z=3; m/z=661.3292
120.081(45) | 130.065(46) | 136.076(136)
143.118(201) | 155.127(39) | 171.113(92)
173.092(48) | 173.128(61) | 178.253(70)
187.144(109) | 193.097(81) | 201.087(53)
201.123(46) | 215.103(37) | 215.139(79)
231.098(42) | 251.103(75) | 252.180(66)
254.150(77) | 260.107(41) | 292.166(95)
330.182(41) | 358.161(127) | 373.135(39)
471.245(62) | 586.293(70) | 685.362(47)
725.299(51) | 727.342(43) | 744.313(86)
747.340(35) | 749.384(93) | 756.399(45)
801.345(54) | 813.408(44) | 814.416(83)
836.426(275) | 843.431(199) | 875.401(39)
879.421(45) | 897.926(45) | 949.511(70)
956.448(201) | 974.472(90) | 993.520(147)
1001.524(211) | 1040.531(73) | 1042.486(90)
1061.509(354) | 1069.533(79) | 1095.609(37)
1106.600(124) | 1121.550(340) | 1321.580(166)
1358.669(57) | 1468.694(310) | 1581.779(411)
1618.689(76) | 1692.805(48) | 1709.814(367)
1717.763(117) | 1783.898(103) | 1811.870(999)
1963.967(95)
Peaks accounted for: nothing assigned
Candidate: no reliable match
Observed mass: 1980.966 Da

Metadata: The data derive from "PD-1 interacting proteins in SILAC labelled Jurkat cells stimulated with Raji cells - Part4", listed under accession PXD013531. The sample derives from Homo sapiens. Sample conditions: strain: Jurkat T cells with heavy-labelled Raji B cells; material: PD-1-OST affinity-purified complexes from cell lysate; extract: Strep-Tactin affinity purification. Proteolysis: trypsin. Which instrument? Orbitrap Fusion Lumos. The peak lists were processed by MaxQuant, which moves fragments of known charge to their 1+ m/z.